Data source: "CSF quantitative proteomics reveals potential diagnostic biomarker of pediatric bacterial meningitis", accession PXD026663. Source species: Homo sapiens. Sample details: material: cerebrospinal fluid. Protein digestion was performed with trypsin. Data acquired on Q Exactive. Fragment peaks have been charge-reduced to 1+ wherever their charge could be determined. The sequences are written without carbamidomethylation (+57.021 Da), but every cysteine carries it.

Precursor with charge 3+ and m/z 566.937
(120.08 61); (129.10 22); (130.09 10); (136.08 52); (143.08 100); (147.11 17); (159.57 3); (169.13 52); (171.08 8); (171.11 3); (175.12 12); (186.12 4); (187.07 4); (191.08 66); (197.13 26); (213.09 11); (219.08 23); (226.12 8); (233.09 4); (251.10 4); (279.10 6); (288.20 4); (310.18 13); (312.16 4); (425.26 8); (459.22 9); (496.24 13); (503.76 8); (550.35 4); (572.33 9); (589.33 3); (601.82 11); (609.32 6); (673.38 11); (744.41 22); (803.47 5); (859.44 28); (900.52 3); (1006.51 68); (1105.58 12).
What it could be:
- SMYDPVFDATFHLR | 99%
Elemental formula: C78H111N19O22S | Calculated monoisotopic mass: 1697.7872 Da | Intensity explained: 69% | Cleavages seen: 11 of 13 | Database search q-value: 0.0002 | Taxon: Homo sapiens | Observed mass: 1697.789 Da | Cleavage: one end was not made by the enzyme
Peak assignments: imm. F = 120.08; imm. Y = 136.08; int PV-CO = 169.13; y(1) = 175.12; int DA = 187.07; a(2) = 191.08; int PV = 197.13; int DP = 213.09; b(2) = 219.08; int YD-CO = 251.10; int YD = 279.10; y(2) = 288.20; int DPV = 312.16; y(3) = 425.26; int DPVF = 459.22; y(8)^2 = 503.76; y(4) = 572.33; y(10)^2 = 601.82; y(5) = 673.38; y(6) = 744.41; y(7) = 859.44; y(8) = 1006.51; y(9) = 1105.58